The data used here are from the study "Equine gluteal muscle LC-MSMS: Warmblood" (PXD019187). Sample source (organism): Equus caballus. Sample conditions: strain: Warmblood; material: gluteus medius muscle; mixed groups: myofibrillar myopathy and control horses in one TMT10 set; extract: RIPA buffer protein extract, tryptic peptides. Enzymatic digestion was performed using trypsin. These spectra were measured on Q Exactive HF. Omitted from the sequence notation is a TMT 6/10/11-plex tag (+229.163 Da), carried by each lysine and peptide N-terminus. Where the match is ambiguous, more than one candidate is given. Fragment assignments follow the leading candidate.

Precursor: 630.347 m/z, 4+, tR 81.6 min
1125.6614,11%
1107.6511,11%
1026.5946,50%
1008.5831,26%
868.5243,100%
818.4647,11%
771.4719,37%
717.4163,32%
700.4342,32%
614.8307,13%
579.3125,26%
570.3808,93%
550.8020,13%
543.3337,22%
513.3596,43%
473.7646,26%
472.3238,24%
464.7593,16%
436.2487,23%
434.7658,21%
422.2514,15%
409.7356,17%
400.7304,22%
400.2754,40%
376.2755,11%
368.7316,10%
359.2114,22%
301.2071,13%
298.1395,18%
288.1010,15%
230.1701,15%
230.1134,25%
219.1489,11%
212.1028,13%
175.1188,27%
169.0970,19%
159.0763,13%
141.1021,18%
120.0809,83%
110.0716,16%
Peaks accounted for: 175.1188 y1, 472.3238 y4, 700.4342 y6, 771.4719 y7, 868.5243 y8, 434.7658 y8++, 1026.5946 y10, 1125.6614 y11, 301.2071 b1, 400.2754 b2, 513.3596 b3, 570.3808 b4, 717.4163 b5, 818.4647 b6, 1008.5831 y10-H2O, 1107.6511 y11-H2O, 141.1021 int PA-CO, 159.0763 int TG, 169.0970 int PA, 212.1028 int TAG-H2O, 230.1134 int TAG, 298.1395 int PAE, 120.0809 imm. F, 230.1701 intact tag
Best candidate: AVIGM[+15.9949]TAGATGAFVGTPAEVALIR
Confidence: secure
Theoretical neutral mass: 2517.3828 Da
Share of listed intensity explained: 74%
Cleavages seen: 13 of 23
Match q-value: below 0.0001
Protein: Mitochondrial 2-oxoglutarate/malate carrier protein (SLC25A11, A0A9L0RFG6)
Protein's organism: Equus caballus
Precursor neutral mass: 2517.359 Da
Stretches of unproven order: A7-F13, G15-T16, E19-V20, A21-I23